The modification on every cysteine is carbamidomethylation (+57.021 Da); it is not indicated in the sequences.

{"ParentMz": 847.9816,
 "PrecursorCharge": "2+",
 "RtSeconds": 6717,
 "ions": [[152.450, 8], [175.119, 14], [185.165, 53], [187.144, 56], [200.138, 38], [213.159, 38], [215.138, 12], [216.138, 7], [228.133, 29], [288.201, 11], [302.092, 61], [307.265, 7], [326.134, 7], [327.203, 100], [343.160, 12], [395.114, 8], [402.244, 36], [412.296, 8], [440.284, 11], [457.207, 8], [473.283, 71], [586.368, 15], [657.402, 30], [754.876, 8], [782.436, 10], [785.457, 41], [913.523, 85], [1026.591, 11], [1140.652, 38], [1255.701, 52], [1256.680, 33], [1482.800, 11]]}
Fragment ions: 175.119 (y1) | 288.201 (y2) | 402.244 (y3) | 473.283 (y4) | 586.368 (y5) | 657.402 (y6) | 785.457 (y7) | 913.523 (y8) | 1026.591 (y9) | 1140.652 (y10) | 1482.800 (y13) | 213.159 (b2) | 327.203 (b3) | 440.284 (b4) | 782.436 (b7) | 185.165 (a2) | 200.138 (int(IN-CO)) | 228.133 (int(IN)) | 343.160 (int(NID)) | 457.207 (int(NIDN))
Best match: VINIDNIQQAIANIR
Probability: 0.99
Other contenders: none close
Modifications: none; Molecular formula: C73H127N23O23; Theoretical neutral mass: 1693.9475 Da; Bonds covered: 13 of 14; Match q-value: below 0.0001; Protein match: RpiR family transcriptional regulator (BSQ49_09165, A0A3S6QQH8); Protein positions: 86-100; Order not fixed by the main ion series: V1-I2

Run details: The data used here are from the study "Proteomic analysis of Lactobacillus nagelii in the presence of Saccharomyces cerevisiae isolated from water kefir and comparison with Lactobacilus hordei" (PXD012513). Cultures TCA-precipitated, acetone washed, urea lysis with glass-bead disruption, DTT reduction, chloroacetamide alkylation, trypsin digestion, C18 desalting; nanoLC C18 120 min gradient on Q Exactive HF, data-dependent HCD, label-free. Experimental condition: organism: Liquorilactobacillus hordei; strain: TMW 1.1822; material: whole culture cells; treatment: none (single culture); time: 10 hour; medium: water kefir medium. The peptides result from digestion with trypsin. Peptides were fragmented with HCD and the spectra were recorded on Q Exactive HF.